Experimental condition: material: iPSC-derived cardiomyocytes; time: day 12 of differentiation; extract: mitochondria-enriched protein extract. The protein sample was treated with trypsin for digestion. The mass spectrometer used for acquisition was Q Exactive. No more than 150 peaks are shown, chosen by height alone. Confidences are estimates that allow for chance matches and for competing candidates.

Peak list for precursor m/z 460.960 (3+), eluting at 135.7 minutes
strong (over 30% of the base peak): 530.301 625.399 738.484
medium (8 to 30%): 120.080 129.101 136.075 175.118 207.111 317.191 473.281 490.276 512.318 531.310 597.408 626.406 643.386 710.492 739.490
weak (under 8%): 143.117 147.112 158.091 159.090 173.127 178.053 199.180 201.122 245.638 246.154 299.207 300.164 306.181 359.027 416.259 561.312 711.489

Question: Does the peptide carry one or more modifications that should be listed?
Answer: The answer is no.

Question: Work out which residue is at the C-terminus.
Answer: Arginine (R).

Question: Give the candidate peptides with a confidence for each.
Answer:
  LRELLIIGGVAAR [99%]

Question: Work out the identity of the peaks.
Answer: 158.091 y1-NH3+ | 175.118 y1+ | 246.154 y2+ | 300.164 y3-NH3+ | 317.191 y3+ | 416.259 y4+ | 473.281 y5+ | 512.318 b4+ | 530.301 y6+ | 597.408 a5+ | 625.399 b5+ | 626.406 b5+ 13C | 643.386 y7+ | 710.492 a6+ | 711.489 a6+ 13C | 738.484 b6+ | 739.490 b6+ 13C

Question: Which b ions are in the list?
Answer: b4, b5 and b6.